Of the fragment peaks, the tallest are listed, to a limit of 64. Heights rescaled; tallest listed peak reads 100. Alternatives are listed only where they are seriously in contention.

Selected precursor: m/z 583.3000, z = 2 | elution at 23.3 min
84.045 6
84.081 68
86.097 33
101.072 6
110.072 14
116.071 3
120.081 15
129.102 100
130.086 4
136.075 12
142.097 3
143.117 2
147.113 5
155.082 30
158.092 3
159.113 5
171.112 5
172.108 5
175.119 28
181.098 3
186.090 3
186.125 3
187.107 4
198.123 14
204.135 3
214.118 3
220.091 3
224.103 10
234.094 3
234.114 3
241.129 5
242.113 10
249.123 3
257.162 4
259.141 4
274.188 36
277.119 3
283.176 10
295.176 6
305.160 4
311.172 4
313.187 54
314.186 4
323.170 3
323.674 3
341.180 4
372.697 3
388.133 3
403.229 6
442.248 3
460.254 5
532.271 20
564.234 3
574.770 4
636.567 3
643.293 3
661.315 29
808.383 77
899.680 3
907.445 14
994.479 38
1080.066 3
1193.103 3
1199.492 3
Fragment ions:
ion	m/z
y1	175.119
y2	274.188
y3	403.229
y4	532.271
y5	661.315
y6	808.383
y7	907.445
y8	994.479
b1	172.108
b2	259.141
y1-NH3	158.092
y2-NH3	257.162
b2-H2O	241.129
b2-NH3	242.113
b3-NH3	341.180
int. EEE	388.133
imm. E-H2O	84.045
imm. K-NH3	84.081
imm. F	120.081
Possible sequences:
  [Carbamyl]-KSVFEEEVR	90%
Modifications: carbamylation on the N-terminus | Chemical formula: C50H80N14O18 | Calculated monoisotopic mass: 1164.5775 Da | Precursor error: +6.8 ppm | Share of listed intensity explained: 48% | Cleavages seen: 8 of 8 | Protein match: Lamin-B2 (LMNB2, Q03252) | Protein positions: 223-231 | Protein's organism: Homo sapiens | Neutral mass: 1164.585 Da

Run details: Origin (species): Homo sapiens. Conditions of this sample: material: lung tissue; clinical group: adjacent non-tumor lung; method: label-free LC-MS/MS, Q Exactive, basic reversed-phase fractionation; fraction: bRPLC fraction 11. Cleaved with trypsin. Dissociation method: HCD.